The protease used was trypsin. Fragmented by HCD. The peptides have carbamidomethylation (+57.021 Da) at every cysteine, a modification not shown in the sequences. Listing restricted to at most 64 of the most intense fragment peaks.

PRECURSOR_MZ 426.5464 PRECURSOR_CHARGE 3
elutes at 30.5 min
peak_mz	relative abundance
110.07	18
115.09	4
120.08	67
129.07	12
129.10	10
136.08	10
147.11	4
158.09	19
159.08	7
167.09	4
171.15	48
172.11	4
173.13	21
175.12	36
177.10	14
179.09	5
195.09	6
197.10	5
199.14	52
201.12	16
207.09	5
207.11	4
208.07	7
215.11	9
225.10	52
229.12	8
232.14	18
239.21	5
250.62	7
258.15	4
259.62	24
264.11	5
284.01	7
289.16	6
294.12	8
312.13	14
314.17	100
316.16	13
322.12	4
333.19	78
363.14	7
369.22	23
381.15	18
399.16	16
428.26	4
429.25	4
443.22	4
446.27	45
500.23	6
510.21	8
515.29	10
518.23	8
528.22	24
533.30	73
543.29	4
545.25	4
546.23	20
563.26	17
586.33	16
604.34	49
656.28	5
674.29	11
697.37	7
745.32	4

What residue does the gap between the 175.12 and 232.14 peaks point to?
For a gap of 57.02, the match is glycine (G), with residue mass 57.02.

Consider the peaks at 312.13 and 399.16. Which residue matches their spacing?
Observed difference: 87.03. Matching residue: serine (S). Residue mass: 87.03.

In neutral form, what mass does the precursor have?
The neutral mass is 1276.617 Da, from (m/z − 1.00728) × 3.

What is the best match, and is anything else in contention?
{"SHSSFQASLTGR": "99%"}

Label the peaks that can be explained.
immonium H 110.07
immonium F 120.08
y(1)-17 158.09
internal-AS 159.08
internal-SL-28 173.13
y(1) 175.12
a(2) 197.10
internal-SL 201.12
b(2)-18 207.09
y(2)-17 215.11
b(2) 225.10
y(2) 232.14
y(5)-18(2+) 258.15
b(3)-18 294.12
b(3) 312.13
y(3)-17 316.16
y(3) 333.19
b(4)-18 381.15
b(4) 399.16
y(4)-18 428.26
y(4)-17 429.25
y(4) 446.27
y(5)-18 515.29
a(5) 518.23
b(5)-18 528.22
y(5) 533.30
b(5) 546.23
y(6)-18 586.33
y(6) 604.34
b(6)-18 656.28
b(6) 674.29
b(7) 745.32

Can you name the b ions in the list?
b2, b3, b4, b5, b6 and b7.